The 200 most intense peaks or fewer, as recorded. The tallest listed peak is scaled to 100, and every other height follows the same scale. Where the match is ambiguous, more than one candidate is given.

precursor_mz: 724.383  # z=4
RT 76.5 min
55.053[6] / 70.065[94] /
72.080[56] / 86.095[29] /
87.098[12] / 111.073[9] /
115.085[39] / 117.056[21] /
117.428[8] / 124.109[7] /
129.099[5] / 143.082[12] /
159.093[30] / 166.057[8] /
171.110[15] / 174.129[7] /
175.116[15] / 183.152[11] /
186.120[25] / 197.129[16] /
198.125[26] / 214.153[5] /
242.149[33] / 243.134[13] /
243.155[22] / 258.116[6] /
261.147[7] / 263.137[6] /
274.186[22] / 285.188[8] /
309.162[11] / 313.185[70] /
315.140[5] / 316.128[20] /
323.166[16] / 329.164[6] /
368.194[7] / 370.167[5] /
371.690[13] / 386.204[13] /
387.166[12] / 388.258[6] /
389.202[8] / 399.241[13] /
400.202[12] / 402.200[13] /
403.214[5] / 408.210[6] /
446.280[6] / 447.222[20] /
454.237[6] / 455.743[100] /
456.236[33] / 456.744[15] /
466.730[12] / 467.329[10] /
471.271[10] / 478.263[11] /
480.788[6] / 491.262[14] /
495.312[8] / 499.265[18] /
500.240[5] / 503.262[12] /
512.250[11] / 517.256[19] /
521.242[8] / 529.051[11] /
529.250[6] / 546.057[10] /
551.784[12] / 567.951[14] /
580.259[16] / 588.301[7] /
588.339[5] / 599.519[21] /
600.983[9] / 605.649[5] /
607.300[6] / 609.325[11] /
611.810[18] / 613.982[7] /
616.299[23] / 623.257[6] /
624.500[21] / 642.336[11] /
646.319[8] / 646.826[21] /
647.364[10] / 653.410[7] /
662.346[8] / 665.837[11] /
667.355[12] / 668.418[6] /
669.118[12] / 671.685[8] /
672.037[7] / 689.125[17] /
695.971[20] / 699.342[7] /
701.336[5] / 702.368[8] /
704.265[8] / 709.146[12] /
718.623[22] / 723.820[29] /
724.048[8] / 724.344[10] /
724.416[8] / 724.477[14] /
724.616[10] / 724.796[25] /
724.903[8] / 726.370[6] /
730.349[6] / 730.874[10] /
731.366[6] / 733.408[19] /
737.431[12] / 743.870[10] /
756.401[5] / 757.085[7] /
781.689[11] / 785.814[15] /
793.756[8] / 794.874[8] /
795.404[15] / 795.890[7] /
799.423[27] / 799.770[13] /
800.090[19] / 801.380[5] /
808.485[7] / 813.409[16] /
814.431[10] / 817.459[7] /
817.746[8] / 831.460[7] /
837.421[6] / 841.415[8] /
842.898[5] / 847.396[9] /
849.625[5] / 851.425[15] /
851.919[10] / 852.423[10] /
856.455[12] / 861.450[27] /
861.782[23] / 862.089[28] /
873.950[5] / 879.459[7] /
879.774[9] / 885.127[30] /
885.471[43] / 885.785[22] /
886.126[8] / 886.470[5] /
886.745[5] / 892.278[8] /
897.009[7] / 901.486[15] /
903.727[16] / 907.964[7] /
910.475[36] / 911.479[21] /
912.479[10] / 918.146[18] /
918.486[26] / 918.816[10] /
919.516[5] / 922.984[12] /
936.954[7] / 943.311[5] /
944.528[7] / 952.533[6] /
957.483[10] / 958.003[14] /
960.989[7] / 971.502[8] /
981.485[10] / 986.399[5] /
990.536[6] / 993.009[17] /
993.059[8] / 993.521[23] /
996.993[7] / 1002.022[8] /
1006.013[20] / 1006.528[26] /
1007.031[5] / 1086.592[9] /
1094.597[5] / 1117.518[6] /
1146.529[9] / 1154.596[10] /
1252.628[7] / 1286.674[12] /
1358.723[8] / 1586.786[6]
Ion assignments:
* 70.065 = immonium P
* 72.080 = immonium V
* 86.095 = immonium L/I
* 115.085 = a2
* 143.082 = b2
* 159.093 = immonium W
* 175.116 = y1
* 214.153 = a3
* 242.149 = b3
* 243.134 = int. IE
* 274.186 = y2
* 313.185 = b4
* 316.128 = int. WE
* 386.204 = y3-NH3
* 387.166 = int. AWE
* 447.222 = y8-NH3++
* 455.743 = y8++
* 471.271 = a5
* 491.262 = b10++
* 499.265 = b5
* 500.240 = y4-NH3
* 588.301 = y5
* 588.339 = b12-H2O++
* 607.300 = y11-H2O++
* 616.299 = y11++
* 665.837 = y12++
* 699.342 = b7
* 730.349 = y13++
* 756.401 = y21+++
* 794.874 = y14++
* 795.404 = y7-H2O
* 799.423 = y22+++
* 813.409 = y7
* 842.898 = y15-NH3++
* 851.425 = y15++
* 851.919 = y15++ M+1
* 852.423 = y15++ M+2
* 861.450 = y23+++
* 861.782 = y23+++ M+1
* 885.127 = y24+++
* 907.964 = b17++
* 910.475 = y8
* 911.479 = y8 M+1
* 912.479 = y8 M+2
* 918.146 = y25+++
* 918.486 = y25+++ M+1
* 918.816 = y25+++ M+2
* 957.483 = y17++
* 993.009 = b19++
* 1006.013 = y18++
* 1094.597 = b11
Interpretation: AAVAWEAGKPLVIEEVEVAPPQANEVR with a sodium ion in place of a proton (+21.982 Da) (unlocalised)
Chance of being right: 0.90
Neutral mass: 2893.503 Da

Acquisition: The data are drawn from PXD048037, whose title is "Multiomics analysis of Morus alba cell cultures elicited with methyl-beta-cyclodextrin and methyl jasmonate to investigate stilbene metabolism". Sampled organism(s): Morus alba. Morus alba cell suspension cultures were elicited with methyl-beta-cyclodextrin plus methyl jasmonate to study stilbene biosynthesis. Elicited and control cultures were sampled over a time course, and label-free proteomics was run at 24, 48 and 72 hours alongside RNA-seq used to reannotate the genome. Sample details: material: suspension culture cells; extract: total protein, phenol extraction, tryptic digest; time: 72 h. The sample was digested using trypsin. Spectra were recorded on 6550 iFunnel Q-TOF LC/MS using CID fragmentation.